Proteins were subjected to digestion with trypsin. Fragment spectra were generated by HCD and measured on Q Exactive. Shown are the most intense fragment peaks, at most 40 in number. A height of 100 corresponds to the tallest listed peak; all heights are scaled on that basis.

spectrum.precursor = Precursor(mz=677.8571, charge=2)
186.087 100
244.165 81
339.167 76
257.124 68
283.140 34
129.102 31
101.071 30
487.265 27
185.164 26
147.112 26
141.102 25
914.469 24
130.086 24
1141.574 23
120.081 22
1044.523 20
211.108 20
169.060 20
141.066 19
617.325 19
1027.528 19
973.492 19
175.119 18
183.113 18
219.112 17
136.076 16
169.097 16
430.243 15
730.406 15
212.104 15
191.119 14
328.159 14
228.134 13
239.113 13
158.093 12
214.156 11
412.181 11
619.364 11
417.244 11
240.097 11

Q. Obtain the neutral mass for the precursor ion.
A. In daltons, 1353.700, from (m/z − 1.00728) × 2.

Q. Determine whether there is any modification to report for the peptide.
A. None.

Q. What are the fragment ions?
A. 186.087 -> b(2), 244.165 -> y(2), 257.124 -> b(3), 129.102 -> y(1)-H2O, 101.071 -> immonium Q, 487.265 -> y(4), 147.112 -> y(1), 914.469 -> y(8), 130.086 -> y(1)-NH3, 169.060 -> b(2)-NH3, 430.243 -> y(3), 328.159 -> b(4), 239.113 -> b(3)-H2O, 158.093 -> a(2), 240.097 -> b(3)-NH3

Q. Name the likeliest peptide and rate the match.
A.
* ANAALDQAIGWPK | 99%

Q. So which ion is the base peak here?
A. m/z 186.087 represents b(2), namely the first 2 residues (AN), charge 1+.

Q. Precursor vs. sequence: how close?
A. Calc. m/z 677.8593, error -3.3 ppm.

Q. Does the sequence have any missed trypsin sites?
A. Zero.